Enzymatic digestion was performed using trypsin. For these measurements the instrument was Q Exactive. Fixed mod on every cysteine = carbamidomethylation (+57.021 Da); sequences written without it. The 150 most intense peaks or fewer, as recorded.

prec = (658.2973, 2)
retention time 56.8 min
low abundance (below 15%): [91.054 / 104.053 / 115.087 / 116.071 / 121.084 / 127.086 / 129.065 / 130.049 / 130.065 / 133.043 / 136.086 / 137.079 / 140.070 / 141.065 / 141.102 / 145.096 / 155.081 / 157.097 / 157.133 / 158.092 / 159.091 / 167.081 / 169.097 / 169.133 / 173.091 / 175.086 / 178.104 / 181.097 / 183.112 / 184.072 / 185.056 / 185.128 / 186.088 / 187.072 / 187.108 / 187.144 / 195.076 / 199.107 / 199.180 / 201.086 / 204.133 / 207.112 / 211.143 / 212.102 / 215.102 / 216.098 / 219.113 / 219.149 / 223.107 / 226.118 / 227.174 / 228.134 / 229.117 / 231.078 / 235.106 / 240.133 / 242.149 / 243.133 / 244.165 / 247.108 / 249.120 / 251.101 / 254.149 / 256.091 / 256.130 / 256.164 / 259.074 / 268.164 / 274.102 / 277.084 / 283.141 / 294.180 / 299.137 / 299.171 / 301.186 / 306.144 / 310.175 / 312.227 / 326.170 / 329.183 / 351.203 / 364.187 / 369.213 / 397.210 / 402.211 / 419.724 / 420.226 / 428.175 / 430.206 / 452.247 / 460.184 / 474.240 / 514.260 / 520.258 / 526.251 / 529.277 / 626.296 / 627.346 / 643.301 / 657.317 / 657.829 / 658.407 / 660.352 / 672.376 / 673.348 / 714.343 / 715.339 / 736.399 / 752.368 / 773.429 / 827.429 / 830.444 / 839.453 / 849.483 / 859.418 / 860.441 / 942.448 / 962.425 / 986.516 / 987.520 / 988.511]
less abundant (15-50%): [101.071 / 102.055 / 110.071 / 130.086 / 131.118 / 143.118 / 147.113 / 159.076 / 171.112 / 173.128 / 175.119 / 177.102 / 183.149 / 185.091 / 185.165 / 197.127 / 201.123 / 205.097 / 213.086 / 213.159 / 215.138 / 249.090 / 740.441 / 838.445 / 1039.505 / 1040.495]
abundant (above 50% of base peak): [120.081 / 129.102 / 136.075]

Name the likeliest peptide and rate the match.
M[Oxidation]EPDIAEYGFK
Est. probability: 99%

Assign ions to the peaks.
102.055 = imm E, 104.053 = imm M, 120.081 = imm F, 121.084 = imm F isotope, 129.102 = y1-H2O, 130.086 = y1-NH3, 136.075 = imm Y, 137.079 = imm Y isotope, 147.113 = y1, 213.086 = b2-CH4SO, 249.090 = a2, 259.074 = b2-H2O, 277.084 = b2, 294.180 = y2, 326.170 = internal-PDI, 351.203 = y3, 397.210 = internal-PDIA, 514.260 = y4, 520.258 = y9 2+, 526.251 = internal-PDIAE, 626.296 = prec-CH4SO 2+, 643.301 = y5, 714.343 = y6, 827.429 = y7, 942.448 = y8, 1039.505 = y9